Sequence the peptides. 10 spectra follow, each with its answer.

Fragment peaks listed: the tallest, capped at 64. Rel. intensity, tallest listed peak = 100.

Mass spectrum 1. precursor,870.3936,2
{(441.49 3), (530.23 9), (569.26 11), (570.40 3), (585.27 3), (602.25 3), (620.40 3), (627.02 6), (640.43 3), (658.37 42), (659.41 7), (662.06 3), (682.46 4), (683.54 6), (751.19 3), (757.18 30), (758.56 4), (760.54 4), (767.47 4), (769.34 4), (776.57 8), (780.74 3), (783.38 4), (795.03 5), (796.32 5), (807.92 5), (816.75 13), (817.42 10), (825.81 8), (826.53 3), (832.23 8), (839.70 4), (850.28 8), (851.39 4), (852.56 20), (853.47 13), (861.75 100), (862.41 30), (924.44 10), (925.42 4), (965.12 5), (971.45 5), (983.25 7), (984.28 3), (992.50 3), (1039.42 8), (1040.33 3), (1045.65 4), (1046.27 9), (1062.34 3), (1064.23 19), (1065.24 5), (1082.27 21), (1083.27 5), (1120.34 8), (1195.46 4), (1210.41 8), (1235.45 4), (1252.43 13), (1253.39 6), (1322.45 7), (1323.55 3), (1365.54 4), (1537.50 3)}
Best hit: STAGTSDC[Methylthio]VDVKPTELA
How sure: almost certain, 99%
Close rivals: none in contention
Modified residues: methylthio (MMTS) blocking on C8 | Precursor error: -1.6 ppm | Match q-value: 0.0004 | Source protein: Large ribosomal subunit protein bL32m (BEMITA_LOCUS8337, A0A9P0ADL6) | Position in protein: 185-201 | Residues whose order the peaks leave open: S1-T2, A3-T5, V9-D10, P13-E15
Peak labels:
530.23,y5
658.37,y6
757.18,y7
971.45,y9
1120.34,y10
1235.45,y11
1322.45,y12
776.57,y15²⁺
983.25,b10
1082.27,b11
1210.41,b12
1537.50,b15
825.81,b16²⁺
602.25,b7-H2O
751.19,b8-H2O
850.28,b9-H2O
1064.23,b11-H2O
816.75,b16-H2O²⁺
861.75,prec-H2O²⁺
659.41,y6 isotope
851.39,b9-H2O isotope
984.28,b10 isotope
1065.24,b11-H2O isotope
1083.27,b11 isotope
1323.55,y12 isotope

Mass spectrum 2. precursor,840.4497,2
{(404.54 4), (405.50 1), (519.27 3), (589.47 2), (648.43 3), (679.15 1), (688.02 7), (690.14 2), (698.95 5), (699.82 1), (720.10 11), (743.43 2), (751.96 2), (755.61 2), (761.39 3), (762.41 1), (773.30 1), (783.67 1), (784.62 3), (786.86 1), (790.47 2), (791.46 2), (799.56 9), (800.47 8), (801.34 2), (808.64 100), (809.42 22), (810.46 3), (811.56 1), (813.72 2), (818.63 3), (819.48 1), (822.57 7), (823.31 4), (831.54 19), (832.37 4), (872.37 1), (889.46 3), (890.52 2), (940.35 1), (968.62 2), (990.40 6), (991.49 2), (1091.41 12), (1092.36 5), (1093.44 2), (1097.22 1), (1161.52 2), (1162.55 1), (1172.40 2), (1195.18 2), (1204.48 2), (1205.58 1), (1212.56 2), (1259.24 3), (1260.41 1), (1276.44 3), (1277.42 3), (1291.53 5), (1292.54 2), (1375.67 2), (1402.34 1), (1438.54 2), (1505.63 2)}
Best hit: IKM[Oxidation]SLTTQLEDTKR
How sure: almost certain, 99%
Close rivals: none in contention
Modified residues: oxidation on M3 | Precursor error: -4.5 ppm | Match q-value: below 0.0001 | Source protein: Myosin heavy chain, muscle (BEMITA_LOCUS1370, A0A9P0A0Z4) | Position in protein: 1306-1319 | Residues whose order the peaks leave open: I1-K2, S4-L5, T12-K13
Peak labels:
519.27,y4
648.43,y5
761.39,y6
889.46,y7
990.40,y8
1091.41,y9
1291.53,y11
1438.54,y12
720.10,y12²⁺
589.47,b5
791.46,b7
1161.52,b10
1276.44,b11
1505.63,b13
831.54,prec-H2O²⁺
762.41,y6 isotope
890.52,y7 isotope
991.49,y8 isotope
1092.36,y9 isotope
1162.55,b10 isotope
1277.42,b11 isotope
1292.54,y11 isotope

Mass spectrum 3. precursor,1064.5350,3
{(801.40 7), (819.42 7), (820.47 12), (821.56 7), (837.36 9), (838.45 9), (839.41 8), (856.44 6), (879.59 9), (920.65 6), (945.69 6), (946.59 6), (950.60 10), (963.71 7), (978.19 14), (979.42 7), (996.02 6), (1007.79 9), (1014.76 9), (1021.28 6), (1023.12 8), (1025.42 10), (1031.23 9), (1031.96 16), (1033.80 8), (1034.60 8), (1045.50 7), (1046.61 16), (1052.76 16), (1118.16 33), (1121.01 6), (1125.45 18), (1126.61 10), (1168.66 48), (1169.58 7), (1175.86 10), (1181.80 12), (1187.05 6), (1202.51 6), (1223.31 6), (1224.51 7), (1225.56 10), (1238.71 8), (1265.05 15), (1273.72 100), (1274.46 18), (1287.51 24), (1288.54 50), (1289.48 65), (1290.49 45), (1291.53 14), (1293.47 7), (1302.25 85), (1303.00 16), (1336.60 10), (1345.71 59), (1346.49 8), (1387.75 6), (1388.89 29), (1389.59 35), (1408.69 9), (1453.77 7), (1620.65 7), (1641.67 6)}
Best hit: VADESSGPLTTTQFHPDGLIFGTGTTDSLVK
How sure: almost certain, 99%
Close rivals: none in contention
Modified residues: none | Precursor error: +5.1 ppm | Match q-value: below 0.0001 | Source protein: Pre-mRNA-processing factor 19 (BEMITA_LOCUS13071, A0A9P0F8Z6) | Position in protein: 344-374 | Residues whose order the peaks leave open: V1-D3, T11-Q13, P16-D17, G18-L19, G22-T23, G24-K31
Peak labels:
820.47,y8
978.19,y10
1125.45,y11
1238.71,y12
1408.69,y14
1620.65,y16
879.59,y17²⁺
1118.16,y21²⁺
1168.66,y22²⁺
1225.56,y23²⁺
1273.72,y24²⁺
1302.25,y25²⁺
1345.71,y26²⁺
1389.59,y27²⁺
1453.77,y28²⁺
856.44,b9
1287.51,b13
1033.80,b20²⁺
1336.60,y26-H2O²⁺
1007.79,y29³⁺ or y19-H2O²⁺
821.56,y8 isotope
1126.61,y11 isotope

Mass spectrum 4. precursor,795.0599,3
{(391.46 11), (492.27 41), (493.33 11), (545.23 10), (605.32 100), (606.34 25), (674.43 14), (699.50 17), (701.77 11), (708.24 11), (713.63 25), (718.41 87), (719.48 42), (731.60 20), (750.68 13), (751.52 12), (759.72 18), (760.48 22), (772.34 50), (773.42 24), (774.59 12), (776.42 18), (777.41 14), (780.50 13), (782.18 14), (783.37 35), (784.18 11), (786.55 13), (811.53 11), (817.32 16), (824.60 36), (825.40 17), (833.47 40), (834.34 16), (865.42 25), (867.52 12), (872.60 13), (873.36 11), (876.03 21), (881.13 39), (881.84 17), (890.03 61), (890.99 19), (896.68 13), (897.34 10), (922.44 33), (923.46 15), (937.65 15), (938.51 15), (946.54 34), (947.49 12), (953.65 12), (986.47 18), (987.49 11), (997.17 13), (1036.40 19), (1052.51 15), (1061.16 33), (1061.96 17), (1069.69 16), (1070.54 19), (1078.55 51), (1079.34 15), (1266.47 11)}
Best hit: LNPQHTVPVMDDNGFILTESR
How sure: almost certain, 99%
Close rivals: none in contention
Modified residues: none | Precursor error: -2.5 ppm | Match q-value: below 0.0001 | Residues whose order the peaks leave open: L1-N2, P3-H5, T6-V9, E19-R21
Peak labels:
492.27,y4
605.32,y5
718.41,y6
865.42,y7
922.44,y8
1036.40,y9
1266.47,y11
699.50,y12²⁺
897.34,y16²⁺
1078.55,y19²⁺
986.47,b9
674.43,b12²⁺
731.60,b13²⁺
833.47,b15²⁺
890.03,b16²⁺
946.54,b17²⁺
997.17,b18²⁺
824.60,b15-H2O²⁺
881.13,b16-H2O²⁺
1052.51,b19-H2O²⁺
493.33,y4 isotope
606.34,y5 isotope
719.48,y6 isotope
923.46,y8 isotope
987.49,b9 isotope

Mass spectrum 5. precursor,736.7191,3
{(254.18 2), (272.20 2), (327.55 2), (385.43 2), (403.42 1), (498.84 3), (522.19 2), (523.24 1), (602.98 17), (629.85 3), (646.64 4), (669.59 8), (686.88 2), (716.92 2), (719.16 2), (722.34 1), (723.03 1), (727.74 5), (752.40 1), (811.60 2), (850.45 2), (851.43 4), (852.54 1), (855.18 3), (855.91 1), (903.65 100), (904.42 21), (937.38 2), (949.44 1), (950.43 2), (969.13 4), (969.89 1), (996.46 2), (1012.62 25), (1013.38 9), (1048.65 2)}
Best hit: LASMPSGGAVAAAGAPAGGAPAAEKK
How sure: highly likely, 90%
Close rivals: none in contention
Modified residues: none | Precursor error: -0.6 ppm | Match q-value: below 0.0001 | Source protein: Large ribosomal subunit protein P2 (BEMITA_LOCUS4854, A0A9P0EZK1) | Position in protein: 61-86 | Residues whose order the peaks leave open: L1-A2, S6-A9, A11-A15, P16-K26
Peak labels:
498.84,y11²⁺
669.59,y16²⁺
719.16,y17²⁺
855.18,y21²⁺
903.65,y22²⁺
602.98,y22³⁺
969.13,y23²⁺
1012.62,y24²⁺
272.20,b3

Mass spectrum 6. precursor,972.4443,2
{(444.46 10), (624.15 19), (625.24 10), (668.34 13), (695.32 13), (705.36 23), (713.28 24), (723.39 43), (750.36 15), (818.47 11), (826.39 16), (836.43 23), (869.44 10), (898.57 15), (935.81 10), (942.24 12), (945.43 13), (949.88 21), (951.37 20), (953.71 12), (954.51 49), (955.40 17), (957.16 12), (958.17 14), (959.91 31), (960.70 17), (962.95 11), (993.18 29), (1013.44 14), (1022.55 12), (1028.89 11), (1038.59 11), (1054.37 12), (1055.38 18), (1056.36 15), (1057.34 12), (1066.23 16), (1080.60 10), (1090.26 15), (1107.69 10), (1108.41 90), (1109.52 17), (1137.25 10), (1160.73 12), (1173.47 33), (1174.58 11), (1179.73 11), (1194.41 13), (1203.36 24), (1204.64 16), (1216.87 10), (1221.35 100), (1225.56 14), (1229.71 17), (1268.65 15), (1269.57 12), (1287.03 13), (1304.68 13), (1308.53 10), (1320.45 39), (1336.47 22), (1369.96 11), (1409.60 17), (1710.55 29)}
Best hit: C[Methylthio]FTLLVIDDQNTDWSK
How sure: almost certain, 99%
Close rivals: none in contention
Modified residues: methylthio (MMTS) blocking on C1 | Precursor error: -3.3 ppm | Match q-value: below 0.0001 | Source protein: Synapsin (BEMITA_LOCUS175, A0AAI8Y650) | Position in protein: 114-129 | Residues whose order the peaks leave open: C1-L5, D13-W14, S15-K16
Peak labels:
750.36,y6
993.18,y8
1108.41,y9
1221.35,y10
1320.45,y11
624.15,b5
723.39,b6
836.43,b7
951.37,b8
1066.23,b9
1194.41,b10
1308.53,b11
1409.60,b12
1710.55,b14
1090.26,y9-H2O
1203.36,y10-H2O
705.36,b6-H2O
695.32,a6
625.24,b5 isotope
1109.52,y9 isotope

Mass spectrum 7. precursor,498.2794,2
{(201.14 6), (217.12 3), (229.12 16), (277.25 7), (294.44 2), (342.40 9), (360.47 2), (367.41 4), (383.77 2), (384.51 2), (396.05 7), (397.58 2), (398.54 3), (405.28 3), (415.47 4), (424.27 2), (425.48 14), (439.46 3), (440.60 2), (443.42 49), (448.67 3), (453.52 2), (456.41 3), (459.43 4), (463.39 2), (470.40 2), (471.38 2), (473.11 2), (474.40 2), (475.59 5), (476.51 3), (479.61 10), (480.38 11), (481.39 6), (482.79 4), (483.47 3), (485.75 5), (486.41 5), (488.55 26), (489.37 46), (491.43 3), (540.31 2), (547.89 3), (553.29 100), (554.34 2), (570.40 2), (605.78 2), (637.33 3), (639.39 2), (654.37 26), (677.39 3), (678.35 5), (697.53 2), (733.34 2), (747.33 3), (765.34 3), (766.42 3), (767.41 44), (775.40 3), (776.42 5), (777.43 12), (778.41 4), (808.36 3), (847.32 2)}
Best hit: VELTPPSPR
How sure: almost certain, 99%
Close rivals: none in contention
Modified residues: none | Precursor error: -0.5 ppm | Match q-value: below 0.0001 | Source protein: ATP synthase subunit g (BEMITA_LOCUS6263, A0A9P0A7D7) | Position in protein: 29-37 | Residues whose order the peaks leave open: V1-E2, P6-R9
Peak labels:
553.29,y5
654.37,y6
767.41,y7
229.12,b2
342.40,b3
443.42,b4
540.31,b5
201.14,a2
489.37,prec-H2O²⁺
554.34,y5 isotope

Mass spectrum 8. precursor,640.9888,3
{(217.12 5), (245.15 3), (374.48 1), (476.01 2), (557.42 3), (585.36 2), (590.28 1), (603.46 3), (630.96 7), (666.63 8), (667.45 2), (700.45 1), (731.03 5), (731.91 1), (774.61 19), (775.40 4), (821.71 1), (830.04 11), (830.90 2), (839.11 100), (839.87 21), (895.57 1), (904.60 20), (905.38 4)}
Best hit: IMESEAFYHLDSPLIR
How sure: almost certain, 99%
Close rivals: none in contention
Modified residues: none | Precursor error: -0.3 ppm | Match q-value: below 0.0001 | Residues whose order the peaks leave open: Y8-L10, S12-R16
Peak labels:
585.36,y5
700.45,y6
557.42,y9²⁺
630.96,y10²⁺
666.63,y11²⁺
731.03,y12²⁺
774.61,y13²⁺
839.11,y14²⁺
904.60,y15²⁺
603.46,y15³⁺
245.15,b2
590.28,b5
830.04,y14-H2O²⁺
217.12,a2

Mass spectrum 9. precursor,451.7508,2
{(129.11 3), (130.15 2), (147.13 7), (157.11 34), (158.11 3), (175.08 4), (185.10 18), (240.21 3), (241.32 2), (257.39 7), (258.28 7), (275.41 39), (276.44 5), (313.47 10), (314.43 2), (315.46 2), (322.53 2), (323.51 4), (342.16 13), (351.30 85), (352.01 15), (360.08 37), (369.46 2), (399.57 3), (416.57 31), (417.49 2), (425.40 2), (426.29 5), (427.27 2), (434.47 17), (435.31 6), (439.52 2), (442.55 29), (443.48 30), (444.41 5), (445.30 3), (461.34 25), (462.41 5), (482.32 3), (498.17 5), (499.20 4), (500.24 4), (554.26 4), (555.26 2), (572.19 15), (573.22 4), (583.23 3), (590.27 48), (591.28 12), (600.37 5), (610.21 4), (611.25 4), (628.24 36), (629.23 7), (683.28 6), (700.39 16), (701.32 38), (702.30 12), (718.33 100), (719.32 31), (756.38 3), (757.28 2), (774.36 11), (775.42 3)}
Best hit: AIQEGEKK
How sure: almost certain, 99%
Close rivals: none in contention
Modified residues: none | Precursor error: +0.2 ppm | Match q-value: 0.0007 | Source protein: Calreticulin (BEMITA_LOCUS9608, A0A7S5LJX4) | Position in protein: 346-353 | Residues whose order the peaks leave open: G5-E6
Peak labels:
147.13,y1
275.41,y2
461.34,y4
590.27,y5
718.33,y6
360.08,y6²⁺
416.57,y7²⁺
185.10,b2
313.47,b3
628.24,b6
756.38,b7
129.11,y1-H2O
572.19,y5-H2O
700.39,y6-H2O
482.32,b5-NH3
610.21,b6-H2O
157.11,a2
462.41,y4 isotope
591.28,y5 isotope
629.23,b6 isotope
719.32,y6 isotope

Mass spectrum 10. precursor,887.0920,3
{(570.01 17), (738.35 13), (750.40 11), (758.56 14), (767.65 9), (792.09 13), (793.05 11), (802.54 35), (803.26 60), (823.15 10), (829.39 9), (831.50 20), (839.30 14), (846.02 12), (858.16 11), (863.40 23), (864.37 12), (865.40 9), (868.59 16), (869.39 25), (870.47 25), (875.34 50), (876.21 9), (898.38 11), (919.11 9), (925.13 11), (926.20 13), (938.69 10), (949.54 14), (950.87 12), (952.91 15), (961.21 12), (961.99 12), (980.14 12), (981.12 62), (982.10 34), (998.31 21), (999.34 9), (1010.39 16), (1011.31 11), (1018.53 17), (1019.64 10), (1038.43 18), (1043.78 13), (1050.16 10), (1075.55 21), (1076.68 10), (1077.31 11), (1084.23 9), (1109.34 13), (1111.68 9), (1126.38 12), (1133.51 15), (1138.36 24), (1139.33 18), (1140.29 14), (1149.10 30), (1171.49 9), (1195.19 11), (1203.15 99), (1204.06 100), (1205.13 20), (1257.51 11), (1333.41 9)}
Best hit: SQLENPIKEFFSLQEMNNFDTK
How sure: highly likely, 90%
Close rivals: none in contention
Modified residues: none | Precursor error: -3.5 ppm | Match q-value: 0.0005 | Source protein: Thioredoxin domain-containing protein (BEMITA_LOCUS9780, A0A9P0AGC2) | Position in protein: 139-160 | Residues whose order the peaks leave open: S1-K8, E9-L13, D20-K22
Peak labels:
738.35,y6
869.39,y7
998.31,y8
1126.38,y9
875.34,y14²⁺
767.65,b13²⁺
831.50,b14²⁺
1018.53,b17²⁺
1075.55,b18²⁺
1149.10,b19²⁺
999.34,y8 isotope

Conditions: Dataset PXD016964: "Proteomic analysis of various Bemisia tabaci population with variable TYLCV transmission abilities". Organism of origin: Bemisia tabaci. Whole-body proteomes of nine laboratory-reared whitefly populations from two cryptic species (MEAM1 and MED) differing in their ability to transmit Tomato yellow leaf curl virus were compared. The aim was to find insect and bacterial symbiont proteins associated with efficient virus transmission, with three biological and three technical replicates per population. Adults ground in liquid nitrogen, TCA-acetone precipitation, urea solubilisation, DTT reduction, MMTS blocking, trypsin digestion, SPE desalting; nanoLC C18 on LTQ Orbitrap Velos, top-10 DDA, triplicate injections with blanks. Recorded for this sample: material: whole adult insects; medium: cotton seedlings. Proteins were cut into peptides with trypsin. MS instrument: LTQ Orbitrap Velos. Fragment tolerance: 0.5 m/z.